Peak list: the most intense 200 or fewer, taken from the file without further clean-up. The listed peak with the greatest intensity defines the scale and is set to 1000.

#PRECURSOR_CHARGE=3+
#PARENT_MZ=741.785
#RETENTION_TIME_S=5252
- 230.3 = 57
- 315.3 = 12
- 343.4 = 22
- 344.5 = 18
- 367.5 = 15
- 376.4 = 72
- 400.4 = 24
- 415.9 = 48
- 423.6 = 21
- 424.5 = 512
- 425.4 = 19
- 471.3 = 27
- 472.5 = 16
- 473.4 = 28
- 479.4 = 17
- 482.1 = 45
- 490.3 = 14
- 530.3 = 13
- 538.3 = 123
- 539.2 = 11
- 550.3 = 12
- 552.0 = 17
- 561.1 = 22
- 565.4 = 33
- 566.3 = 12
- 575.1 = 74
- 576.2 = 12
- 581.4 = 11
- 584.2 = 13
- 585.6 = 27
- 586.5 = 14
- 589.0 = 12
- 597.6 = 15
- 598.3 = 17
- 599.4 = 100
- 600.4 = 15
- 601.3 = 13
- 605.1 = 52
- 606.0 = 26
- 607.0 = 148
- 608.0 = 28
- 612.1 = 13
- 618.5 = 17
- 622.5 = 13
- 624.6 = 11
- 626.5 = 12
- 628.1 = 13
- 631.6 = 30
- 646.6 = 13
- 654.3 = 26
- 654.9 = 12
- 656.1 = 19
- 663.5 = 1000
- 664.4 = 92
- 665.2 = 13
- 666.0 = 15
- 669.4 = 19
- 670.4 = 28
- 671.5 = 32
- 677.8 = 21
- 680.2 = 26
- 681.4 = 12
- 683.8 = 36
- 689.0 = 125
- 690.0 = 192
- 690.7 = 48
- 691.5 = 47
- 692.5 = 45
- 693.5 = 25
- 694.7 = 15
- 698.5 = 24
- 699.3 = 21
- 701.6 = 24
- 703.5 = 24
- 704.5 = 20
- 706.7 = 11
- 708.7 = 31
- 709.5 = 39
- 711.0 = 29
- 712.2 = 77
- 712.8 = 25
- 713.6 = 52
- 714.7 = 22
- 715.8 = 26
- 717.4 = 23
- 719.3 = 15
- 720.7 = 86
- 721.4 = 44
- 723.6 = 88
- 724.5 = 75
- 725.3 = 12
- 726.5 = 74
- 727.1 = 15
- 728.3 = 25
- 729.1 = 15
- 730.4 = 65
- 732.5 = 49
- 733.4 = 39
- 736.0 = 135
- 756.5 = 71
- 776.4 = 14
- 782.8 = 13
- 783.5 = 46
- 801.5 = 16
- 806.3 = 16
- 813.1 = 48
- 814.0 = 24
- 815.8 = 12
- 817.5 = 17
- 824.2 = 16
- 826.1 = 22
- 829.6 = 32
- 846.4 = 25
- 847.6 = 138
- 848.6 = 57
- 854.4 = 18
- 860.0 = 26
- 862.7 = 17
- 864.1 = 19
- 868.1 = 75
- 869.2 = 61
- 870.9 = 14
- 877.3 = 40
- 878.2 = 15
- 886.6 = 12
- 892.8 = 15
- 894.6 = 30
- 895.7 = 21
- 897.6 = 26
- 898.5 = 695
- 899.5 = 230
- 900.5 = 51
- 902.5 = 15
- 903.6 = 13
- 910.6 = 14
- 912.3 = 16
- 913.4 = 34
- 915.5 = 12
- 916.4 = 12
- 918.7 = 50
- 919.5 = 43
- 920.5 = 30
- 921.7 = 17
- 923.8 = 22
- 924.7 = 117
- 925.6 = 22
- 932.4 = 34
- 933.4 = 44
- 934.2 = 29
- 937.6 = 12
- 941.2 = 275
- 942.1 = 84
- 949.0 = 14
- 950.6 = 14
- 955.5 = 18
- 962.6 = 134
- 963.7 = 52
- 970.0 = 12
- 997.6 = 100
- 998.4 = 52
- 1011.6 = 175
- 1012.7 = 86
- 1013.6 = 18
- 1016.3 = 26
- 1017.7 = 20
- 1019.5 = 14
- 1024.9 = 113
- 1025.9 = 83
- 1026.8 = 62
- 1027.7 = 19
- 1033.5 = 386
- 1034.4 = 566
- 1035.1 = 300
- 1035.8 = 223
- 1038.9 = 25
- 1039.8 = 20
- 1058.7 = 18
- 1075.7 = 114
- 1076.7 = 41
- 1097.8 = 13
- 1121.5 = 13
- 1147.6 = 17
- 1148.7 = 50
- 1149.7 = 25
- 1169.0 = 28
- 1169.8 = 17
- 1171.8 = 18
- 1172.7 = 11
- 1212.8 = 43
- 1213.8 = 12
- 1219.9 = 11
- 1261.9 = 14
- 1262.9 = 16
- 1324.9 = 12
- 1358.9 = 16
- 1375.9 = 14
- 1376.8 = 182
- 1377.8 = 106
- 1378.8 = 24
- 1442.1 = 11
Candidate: [+229.1629]-LGAQLADLHLDNK[+229.1629]K[+229.1629] (99%)
Mods: a TMT 6/10/11-plex tag on the N-terminus, a TMT 6/10/11-plex tag on K13 and a TMT 6/10/11-plex tag on K14; Elemental formula: C91[13C]12H174N23[15N]3O27; Bonds covered: 12 of 13; Protein: Ketosamine-3-kinase (FN3KRP, Q9HA64); Organism: Homo sapiens
Identified fragments: 663.5 y_7^2, 898.5 b_7, 424.5 y_3^2, 941.2 y_13^2, 899.5 b_7 13C, 1376.8 b_11, 1011.6 b_8, 607.0 y_6^2, 847.6 y_3, 736.0 p-H2O^3, 962.6 y_4, 689.0 b_11^2, 538.3 y_5^2, 924.7 b_13^2, 1075.7 y_5, 1377.8 b_11 13C, 599.4 b_4, 1012.7 b_8 13C, 720.7 y_8^2, 376.4 y_1, 756.5 y_9^2, 848.6 y_3 13C, 963.7 y_4 13C, 1148.7 b_9, 813.1 y_10^2, 783.5 b_6, 1212.8 y_6, 1076.7 y_5 13C, 829.6 y_3-H2O, 471.3 b_3, 1149.7 b_9 13C, 400.4 b_2, 343.4 b_1, 600.4 b_4 13C, 1213.8 y_6 13C

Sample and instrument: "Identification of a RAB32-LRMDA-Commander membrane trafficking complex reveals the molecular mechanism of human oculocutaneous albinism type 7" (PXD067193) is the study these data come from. Species: Homo sapiens. Sample details: material: GFP-trap pulldown from cultured cells; treatment: GFP-trap pull-down; method: TMT 10plex, high-pH fractionated, SPS-MS3, Proteome Discoverer result file. Peptides were generated by digestion with trypsin. Spectra were acquired by CID fragmentation. MS2 resolution: low (0.5 m/z tolerance).